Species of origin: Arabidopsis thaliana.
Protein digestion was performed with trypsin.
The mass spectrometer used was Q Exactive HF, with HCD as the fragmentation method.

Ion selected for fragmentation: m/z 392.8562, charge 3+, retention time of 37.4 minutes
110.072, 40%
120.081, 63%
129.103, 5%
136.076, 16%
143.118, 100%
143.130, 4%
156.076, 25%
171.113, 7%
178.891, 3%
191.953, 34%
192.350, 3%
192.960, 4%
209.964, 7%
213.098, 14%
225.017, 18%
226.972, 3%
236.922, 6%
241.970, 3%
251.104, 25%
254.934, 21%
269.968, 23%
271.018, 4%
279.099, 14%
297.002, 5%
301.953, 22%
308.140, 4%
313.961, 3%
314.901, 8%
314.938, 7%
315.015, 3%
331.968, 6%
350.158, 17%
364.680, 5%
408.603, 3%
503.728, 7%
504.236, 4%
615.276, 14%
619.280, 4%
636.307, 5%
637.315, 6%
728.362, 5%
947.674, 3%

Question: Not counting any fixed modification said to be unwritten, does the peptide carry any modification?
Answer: The answer is no.

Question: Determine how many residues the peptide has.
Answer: 10 residues in total.

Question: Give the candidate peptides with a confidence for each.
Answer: GLDYLHQHGH (prob. 99%)

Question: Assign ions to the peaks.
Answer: y1 at 156.076, y2 at 213.098, y3 at 350.158, y5 at 615.276, y5^2 at 308.140, y6 at 728.362, y6^2 at 364.680, y8^2 at 503.728, b2 at 171.113, a2 at 143.118, DY-CO internal at 251.104, DY internal at 279.099, imm H at 110.072, imm Y at 136.076

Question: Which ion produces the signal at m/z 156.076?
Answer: The peak at m/z 156.076 is assigned to y1, which represents the last residue (H), charge 1+.

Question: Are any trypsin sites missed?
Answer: Missed cleavages: none.

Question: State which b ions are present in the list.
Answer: b2.

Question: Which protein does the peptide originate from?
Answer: Protein kinase superfamily protein (At1g79640, F4IF81), residues 123 to 132 (other genes whose proteins hold it: 3).